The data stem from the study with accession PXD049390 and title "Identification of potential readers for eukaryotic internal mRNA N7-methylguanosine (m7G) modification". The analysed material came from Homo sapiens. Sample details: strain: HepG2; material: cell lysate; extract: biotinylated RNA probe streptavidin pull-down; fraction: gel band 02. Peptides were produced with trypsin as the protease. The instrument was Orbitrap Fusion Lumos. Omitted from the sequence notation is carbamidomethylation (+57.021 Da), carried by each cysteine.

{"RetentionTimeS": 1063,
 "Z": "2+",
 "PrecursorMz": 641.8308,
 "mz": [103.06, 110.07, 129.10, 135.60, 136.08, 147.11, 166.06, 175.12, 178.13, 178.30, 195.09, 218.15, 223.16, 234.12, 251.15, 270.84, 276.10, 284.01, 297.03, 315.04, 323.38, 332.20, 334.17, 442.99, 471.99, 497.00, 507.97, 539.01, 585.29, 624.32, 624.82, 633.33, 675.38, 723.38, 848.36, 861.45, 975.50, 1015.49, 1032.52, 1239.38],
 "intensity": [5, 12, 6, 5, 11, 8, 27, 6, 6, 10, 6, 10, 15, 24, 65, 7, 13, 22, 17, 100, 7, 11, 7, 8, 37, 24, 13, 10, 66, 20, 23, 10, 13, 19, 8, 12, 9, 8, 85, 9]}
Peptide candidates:
#1 LHGNWTLENAK (confidence 99%)
Mods: none; Theoretical neutral mass: 1281.6466 Da; Error: +0.4 ppm; Bond coverage: 8 of 10; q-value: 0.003; Protein's organism: Homo sapiens; Neutral mass: 1281.647 Da
Fragment ions: y1 147.11; y2 218.15; y3 332.20; y6 675.38; y7 861.45; y8 975.50; y9 1032.52; y10^2 585.29; b2 251.15; y1-18 129.10; y9-17 1015.49; a2 223.16; prec-17^2 633.33; int(HG) 195.09; Imm-H 110.07